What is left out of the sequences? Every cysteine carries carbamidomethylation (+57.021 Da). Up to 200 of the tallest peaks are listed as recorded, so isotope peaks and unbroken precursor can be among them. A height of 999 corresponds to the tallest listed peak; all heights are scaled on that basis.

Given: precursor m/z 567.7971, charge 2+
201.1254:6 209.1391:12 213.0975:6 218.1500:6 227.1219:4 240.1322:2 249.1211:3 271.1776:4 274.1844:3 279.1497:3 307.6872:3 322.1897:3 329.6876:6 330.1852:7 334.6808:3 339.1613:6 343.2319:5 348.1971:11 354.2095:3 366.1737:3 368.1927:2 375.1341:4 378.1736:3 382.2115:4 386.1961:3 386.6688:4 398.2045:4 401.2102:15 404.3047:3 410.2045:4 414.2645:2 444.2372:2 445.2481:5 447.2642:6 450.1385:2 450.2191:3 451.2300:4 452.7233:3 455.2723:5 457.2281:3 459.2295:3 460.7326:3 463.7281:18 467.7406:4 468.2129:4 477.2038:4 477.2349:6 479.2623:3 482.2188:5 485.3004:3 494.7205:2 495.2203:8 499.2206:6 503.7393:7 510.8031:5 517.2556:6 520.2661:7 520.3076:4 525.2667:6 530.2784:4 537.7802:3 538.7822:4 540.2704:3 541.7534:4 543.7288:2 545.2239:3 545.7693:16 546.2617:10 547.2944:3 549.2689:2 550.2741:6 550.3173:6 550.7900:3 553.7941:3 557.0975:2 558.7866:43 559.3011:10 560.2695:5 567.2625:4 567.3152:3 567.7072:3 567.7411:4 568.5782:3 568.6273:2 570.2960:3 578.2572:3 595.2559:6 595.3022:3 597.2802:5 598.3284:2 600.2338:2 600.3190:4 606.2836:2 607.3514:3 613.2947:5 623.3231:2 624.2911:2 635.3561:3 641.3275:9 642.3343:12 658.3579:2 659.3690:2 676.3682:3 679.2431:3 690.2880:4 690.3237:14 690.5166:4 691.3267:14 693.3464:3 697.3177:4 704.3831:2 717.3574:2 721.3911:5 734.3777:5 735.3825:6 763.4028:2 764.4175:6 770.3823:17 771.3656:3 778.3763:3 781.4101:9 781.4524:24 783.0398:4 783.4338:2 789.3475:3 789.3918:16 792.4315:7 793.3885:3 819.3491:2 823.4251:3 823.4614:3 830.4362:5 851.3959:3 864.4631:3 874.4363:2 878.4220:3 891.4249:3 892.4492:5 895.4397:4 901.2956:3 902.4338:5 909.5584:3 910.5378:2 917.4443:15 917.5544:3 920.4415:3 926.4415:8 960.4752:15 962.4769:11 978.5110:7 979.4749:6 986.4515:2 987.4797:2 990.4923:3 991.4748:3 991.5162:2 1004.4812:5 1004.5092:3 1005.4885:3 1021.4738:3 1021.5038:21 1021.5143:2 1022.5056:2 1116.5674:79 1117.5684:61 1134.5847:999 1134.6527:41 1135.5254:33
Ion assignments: 401.2102 y3, 658.3579 y5, 329.6876 y5++, 467.7406 y7++, 1021.5038 y8, 201.1254 b2, 348.1971 b3, 477.2349 b4, 734.3777 b6, 960.4752 b8, 641.3275 y5-NH3, 770.3823 y6-NH3, 917.4443 y7-NH3, 1004.4812 y8-NH3, 330.1852 b3-H2O, 459.2295 b4-H2O, 560.2695 b5-H2O, 717.3574 b6-NH3, 558.7866 p-H2O++, 1134.5847 p, 1005.4885 y8-NH3 isotope, 1022.5056 y8 isotope
Call: ISFETRPER
Confidence: high, 90%
Could also be: -
Mods: none; Calculated monoisotopic mass: 1133.5829 Da; Backbone bonds with an ion: 6 of 8; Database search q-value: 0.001; Protein match: Transcription termination factor Rho (rho, B2UQ10); Measured neutral mass: 1133.580 Da; Order not fixed by the main ion series: T5-R6, P7-E8

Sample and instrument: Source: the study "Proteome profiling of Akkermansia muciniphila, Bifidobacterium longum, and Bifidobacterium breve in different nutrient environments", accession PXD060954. Biological source: Akkermansia muciniphila ATCC BAA-835. The sample: strain: ATCC BAA-835; treatment: monoculture; medium: BHI base medium; material: cell pellet; time: 24 h. Proteins were subjected to digestion with trypsin. Measurements were performed with timsTOF Pro as the instrument.